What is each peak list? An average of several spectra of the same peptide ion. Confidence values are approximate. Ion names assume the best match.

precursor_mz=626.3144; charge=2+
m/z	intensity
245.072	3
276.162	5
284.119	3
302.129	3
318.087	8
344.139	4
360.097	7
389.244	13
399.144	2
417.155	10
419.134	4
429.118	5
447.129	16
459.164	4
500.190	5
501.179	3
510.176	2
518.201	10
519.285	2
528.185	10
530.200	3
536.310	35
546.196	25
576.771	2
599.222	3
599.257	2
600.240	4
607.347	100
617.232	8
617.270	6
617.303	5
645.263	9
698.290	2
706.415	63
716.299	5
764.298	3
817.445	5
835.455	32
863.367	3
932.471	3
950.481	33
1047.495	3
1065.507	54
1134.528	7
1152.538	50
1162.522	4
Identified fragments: y2 (276.162), y3 (389.244), y4 (536.310), y5 (607.347), y6 (706.415), y7 (835.455), y8 (950.481), y9 (1065.507), y10 (1152.538), y10^2+ (576.771), b3 (302.129), b4 (417.155), b5 (546.196), b6 (645.263), b7 (716.299), b8 (863.367), y4-NH3 (519.285), y7-H2O (817.445), y8-H2O (932.471), y9-H2O (1047.495), y10-H2O (1134.528), b3-H2O (284.119), b4-H2O (399.144), b5-H2O (528.185), b7-H2O (698.290), a5 (518.201), a6 (617.270), prec-H2O^2+ (617.303), DE internal (245.072), SDD internal (318.087), DEV internal (344.139), DDE internal (360.097), SDDE internal (447.129), DDEV internal (459.164)
First choice: VSDDEVAFLTR, very strong, 99%
Chemical formula: C54H86N14O20
Backbone bonds with an ion: 9 of 10
Order not shown by the fragments: T10-R11

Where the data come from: The sample under study is from Zea mays. Fragmentation by CID.